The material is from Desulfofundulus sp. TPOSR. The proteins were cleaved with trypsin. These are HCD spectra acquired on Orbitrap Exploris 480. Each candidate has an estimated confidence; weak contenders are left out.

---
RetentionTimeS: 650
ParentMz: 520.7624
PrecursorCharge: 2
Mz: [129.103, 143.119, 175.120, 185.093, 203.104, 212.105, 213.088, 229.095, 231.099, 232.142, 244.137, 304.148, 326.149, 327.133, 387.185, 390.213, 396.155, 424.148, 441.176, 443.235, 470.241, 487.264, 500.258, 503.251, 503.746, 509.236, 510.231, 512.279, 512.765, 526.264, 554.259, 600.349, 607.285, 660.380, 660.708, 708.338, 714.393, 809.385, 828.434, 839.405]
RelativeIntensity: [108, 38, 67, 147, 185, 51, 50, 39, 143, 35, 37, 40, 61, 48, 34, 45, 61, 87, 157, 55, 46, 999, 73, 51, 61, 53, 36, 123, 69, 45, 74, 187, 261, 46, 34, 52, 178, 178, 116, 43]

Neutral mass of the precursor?
1039.510 Da = 2 × (m/z − 1.00728).

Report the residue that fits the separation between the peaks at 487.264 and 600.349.
Spacing 113.085 -> leucine or isoleucine (L/I), residue mass 113.084.

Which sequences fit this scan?
DPNNIPTNR (prob. 0.99)

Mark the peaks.
175.120 [y(1)]; 390.213 [y(3)]; 487.264 [y(4)]; 244.137 [y(4)²⁺]; 600.349 [y(5)]; 714.393 [y(6)]; 828.434 [y(7)]; 213.088 [b(2)]; 327.133 [b(3)]; 441.176 [b(4)]; 554.259 [b(5)]; 470.241 [y(4)-NH3]; 424.148 [b(4)-NH3]; 185.093 [a(2)]; 526.264 [a(5)]; 212.105 [int. PN]; 229.095 [int. NN]; 326.149 [int. PNN]